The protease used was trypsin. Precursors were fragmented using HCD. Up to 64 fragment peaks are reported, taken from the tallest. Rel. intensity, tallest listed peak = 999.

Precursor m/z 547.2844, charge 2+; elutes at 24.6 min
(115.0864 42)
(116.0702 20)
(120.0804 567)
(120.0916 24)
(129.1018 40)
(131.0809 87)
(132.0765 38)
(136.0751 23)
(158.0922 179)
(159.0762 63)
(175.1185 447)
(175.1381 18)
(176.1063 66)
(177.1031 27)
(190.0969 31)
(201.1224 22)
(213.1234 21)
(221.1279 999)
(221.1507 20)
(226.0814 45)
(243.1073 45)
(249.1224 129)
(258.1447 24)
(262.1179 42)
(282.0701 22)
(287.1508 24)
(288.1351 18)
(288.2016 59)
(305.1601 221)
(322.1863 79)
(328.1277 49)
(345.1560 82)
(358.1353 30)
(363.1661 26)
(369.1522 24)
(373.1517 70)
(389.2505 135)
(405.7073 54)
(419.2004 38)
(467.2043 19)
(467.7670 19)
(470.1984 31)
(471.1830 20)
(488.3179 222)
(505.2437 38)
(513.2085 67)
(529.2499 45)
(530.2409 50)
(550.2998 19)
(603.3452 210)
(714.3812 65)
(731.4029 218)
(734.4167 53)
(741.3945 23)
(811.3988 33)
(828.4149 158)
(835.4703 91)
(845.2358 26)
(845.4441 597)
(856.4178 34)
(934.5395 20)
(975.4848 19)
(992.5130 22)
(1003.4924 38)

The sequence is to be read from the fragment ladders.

Precursor neutral mass is 1092.554 Da (m/z 547.2844, charge state 2+).

y fragments, read from the C-terminus, starting with one water and one proton (19.018):
y1 175.1185: +156.1007 = R
y2 288.2016: +113.0831 = L/I
y3 389.2505: +101.0489 = T
y4 488.3179: +99.0674 = V
y5 603.3452: +115.0273 = D
y6 731.4029: +128.0577 = Q
y7 845.4441: +114.0412 = N
y8 992.5130: +147.0689 = F
Going from the last y ion to the whole peptide (MH+): 101.05 = T

b series, N-terminal residue first, counted from a proton (1.007):
b2 249.1224: +248.1151 = maybe F + T; order not shown
b3 363.1661: +114.0437 = N

Spectrum assigned to TFNQDVTLR (calc. 1092.556 Da). Caveat: nothing in these steps tells L from I.

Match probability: 99%
Assigned peaks:
ion	m/z
immonium F	120.0804
y_1-NH3	158.0922
y_1	175.1185
internal VT	201.1224
a_2	221.1279
internal NQ	243.1073
b_2	249.1224
internal FN	262.1179
y_2	288.2016
b_3-H2O	345.1560
internal NQD	358.1353
b_3	363.1661
y_3	389.2505
y_4	488.3179
y_5	603.3452
y_6-NH3	714.3812
y_6	731.4029
y_7-NH3	828.4149
y_7	845.4441
y_8-NH3	975.4848
y_8	992.5130